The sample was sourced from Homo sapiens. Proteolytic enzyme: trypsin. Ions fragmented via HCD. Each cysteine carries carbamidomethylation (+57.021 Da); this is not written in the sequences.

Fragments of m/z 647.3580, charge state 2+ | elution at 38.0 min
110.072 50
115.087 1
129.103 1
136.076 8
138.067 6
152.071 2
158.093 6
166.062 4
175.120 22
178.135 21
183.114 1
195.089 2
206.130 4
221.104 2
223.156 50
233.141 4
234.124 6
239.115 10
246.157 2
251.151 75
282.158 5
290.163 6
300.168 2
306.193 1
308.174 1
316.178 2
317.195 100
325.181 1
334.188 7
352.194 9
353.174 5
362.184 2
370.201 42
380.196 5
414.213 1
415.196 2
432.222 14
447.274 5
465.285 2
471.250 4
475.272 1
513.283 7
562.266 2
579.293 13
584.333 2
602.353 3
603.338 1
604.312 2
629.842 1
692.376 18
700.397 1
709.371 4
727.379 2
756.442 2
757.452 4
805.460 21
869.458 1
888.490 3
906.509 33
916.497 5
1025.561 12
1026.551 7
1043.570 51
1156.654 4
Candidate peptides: {"HLHTLIFN(+0.98)AAR": 0.99}
Theoretical neutral mass: 1292.6990 Da | Explained intensity: 81% | Protein match: 5'-nucleotidase domain-containing protein 3 (NT5DC3, Q86UY8) | Position in protein: 113-123 | Neutral mass: 1292.701 Da
Explained peaks: immonium H (110.07); y1-NH3 (158.09); y1 (175.12); internal-HT-H2O (221.10); a2 (223.16); b2-H2O (233.14); internal-HT (239.12); y2 (246.16); b2 (251.15); y3-NH3 (300.17); y3 (317.20); b3-H2O (370.20); y4-H2O (414.21); y4-NH3 (415.20); y4 (432.22); internal-LHTL (465.29); b4-H2O (471.25); y9-H2O++ (513.28); y5-NH3 (562.27); y5 (579.29); b5-H2O (584.33); y6 (692.38); y7 (805.46); y8-H2O (888.49); y8 (906.51); y9-H2O (1025.56); y9-NH3 (1026.55); y9 (1043.57); y10 (1156.65)